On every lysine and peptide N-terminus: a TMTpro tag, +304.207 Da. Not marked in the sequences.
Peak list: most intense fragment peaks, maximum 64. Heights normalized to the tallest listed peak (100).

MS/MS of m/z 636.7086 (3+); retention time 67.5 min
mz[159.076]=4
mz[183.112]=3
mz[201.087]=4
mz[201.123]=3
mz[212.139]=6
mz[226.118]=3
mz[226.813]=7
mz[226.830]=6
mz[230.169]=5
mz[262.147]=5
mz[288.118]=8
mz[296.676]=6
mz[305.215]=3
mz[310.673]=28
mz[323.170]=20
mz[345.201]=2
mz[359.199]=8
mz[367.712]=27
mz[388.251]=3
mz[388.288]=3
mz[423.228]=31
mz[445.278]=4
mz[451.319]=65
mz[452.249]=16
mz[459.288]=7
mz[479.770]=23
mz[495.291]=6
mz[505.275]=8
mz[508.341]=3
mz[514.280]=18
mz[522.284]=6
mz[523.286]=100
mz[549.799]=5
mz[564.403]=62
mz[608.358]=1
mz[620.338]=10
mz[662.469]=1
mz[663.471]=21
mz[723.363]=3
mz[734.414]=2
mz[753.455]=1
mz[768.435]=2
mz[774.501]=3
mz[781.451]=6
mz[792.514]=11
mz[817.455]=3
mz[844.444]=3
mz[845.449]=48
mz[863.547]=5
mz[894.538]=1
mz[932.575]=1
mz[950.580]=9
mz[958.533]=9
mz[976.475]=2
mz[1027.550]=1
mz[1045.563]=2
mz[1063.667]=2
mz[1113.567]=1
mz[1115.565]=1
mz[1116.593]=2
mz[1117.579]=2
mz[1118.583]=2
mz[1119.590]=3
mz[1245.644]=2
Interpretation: M[Oxidation]APPQISAEVLK [99%]
Modified residues: oxidation on M1
Calculated monoisotopic mass: 1907.1047 Da
Precursor mass error: -0.4 ppm
Bonds covered: 10 of 11
Residues the ladder does not order: P4-Q5
Peak assignments:
mz[159.076]=4 = internal SA
mz[183.112]=3 = internal IS-H2O
mz[201.087]=4 = internal AE
mz[201.123]=3 = internal IS
mz[212.139]=6 = n/a
mz[226.118]=3 = internal PQ
mz[226.813]=7 = n/a
mz[226.830]=6 = n/a
mz[230.169]=5 = n/a
mz[262.147]=5 = n/a
mz[288.118]=8 = internal SAE
mz[296.676]=6 = n/a
mz[305.215]=3 = intact tag
mz[310.673]=28 = n/a
mz[323.170]=20 = internal PPQ
mz[345.201]=2 = n/a
mz[359.199]=8 = n/a
mz[367.712]=27 = n/a
mz[388.251]=3 = y4-NH3 2+
mz[388.288]=3 = n/a
mz[423.228]=31 = n/a
mz[445.278]=4 = n/a
mz[451.319]=65 = y1
mz[452.249]=16 = b1
mz[459.288]=7 = b2-CH4SO
mz[479.770]=23 = n/a
mz[495.291]=6 = a2
mz[505.275]=8 = b2-H2O
mz[508.341]=3 = n/a
mz[514.280]=18 = n/a
mz[522.284]=6 = n/a
mz[523.286]=100 = b2
mz[549.799]=5 = n/a
mz[564.403]=62 = y2
mz[608.358]=1 = n/a
mz[620.338]=10 = b3
mz[662.469]=1 = n/a
mz[663.471]=21 = y3
mz[723.363]=3 = n/a
mz[734.414]=2 = n/a
mz[753.455]=1 = n/a
mz[768.435]=2 = n/a
mz[774.501]=3 = y4-H2O
mz[781.451]=6 = b5-CH4SO
mz[792.514]=11 = y4
mz[817.455]=3 = a5
mz[844.444]=3 = n/a
mz[845.449]=48 = b5
mz[863.547]=5 = y5
mz[894.538]=1 = b6-CH4SO
mz[932.575]=1 = y6-H2O
mz[950.580]=9 = y6
mz[958.533]=9 = b6
mz[976.475]=2 = n/a
mz[1027.550]=1 = b7-H2O
mz[1045.563]=2 = b7
mz[1063.667]=2 = y7
mz[1113.567]=1 = n/a
mz[1115.565]=1 = n/a
mz[1116.593]=2 = b8
mz[1117.579]=2 = n/a
mz[1118.583]=2 = n/a
mz[1119.590]=3 = n/a
mz[1245.644]=2 = b9

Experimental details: Peptides were produced with trypsin as the protease. Which instrument? Orbitrap Fusion Lumos.